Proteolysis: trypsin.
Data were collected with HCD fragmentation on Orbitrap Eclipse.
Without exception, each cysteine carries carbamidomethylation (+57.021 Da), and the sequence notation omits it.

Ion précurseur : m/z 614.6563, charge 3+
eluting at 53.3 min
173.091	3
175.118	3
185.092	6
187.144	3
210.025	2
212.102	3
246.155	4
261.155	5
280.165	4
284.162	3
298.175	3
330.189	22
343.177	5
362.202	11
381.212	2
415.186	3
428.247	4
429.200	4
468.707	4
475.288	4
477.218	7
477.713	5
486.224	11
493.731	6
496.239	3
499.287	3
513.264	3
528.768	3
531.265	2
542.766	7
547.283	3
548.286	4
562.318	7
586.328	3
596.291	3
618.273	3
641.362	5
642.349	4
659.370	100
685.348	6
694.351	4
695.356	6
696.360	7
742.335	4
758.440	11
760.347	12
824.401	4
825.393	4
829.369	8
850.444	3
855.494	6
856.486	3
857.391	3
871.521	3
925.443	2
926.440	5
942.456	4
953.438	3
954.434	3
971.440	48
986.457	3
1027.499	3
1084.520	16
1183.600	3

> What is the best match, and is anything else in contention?
AASGTKEDPNLVPSITNK 99%

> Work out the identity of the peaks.
- y3-NH3²⁺, 173.091
- internal PS, 185.092
- b3-H2O, 212.102
- y2, 261.155
- internal PSI-H2O, 280.165
- internal VPS, 284.162
- internal PSI, 298.175
- y6²⁺, 330.189
- y3, 362.202
- b9²⁺, 429.200
- y4, 475.288
- b10-H2O²⁺, 477.218
- b10-NH3²⁺, 477.713
- b10²⁺, 486.224
- internal PSITN, 513.264
- b11²⁺, 542.766
- y5, 562.318
- y6-H2O, 641.362
- y6-NH3, 642.349
- y6, 659.370
- b8-H2O, 742.335
- y7, 758.440
- b8, 760.347
- y16²⁺, 850.444
- b9, 857.391
- y8, 871.521
- b10-H2O, 953.438
- b10-H2O isotope, 954.434
- b10, 971.440
- b11, 1084.520
- b12, 1183.600

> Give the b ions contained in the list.
b8, b9, b10, b11 and b12.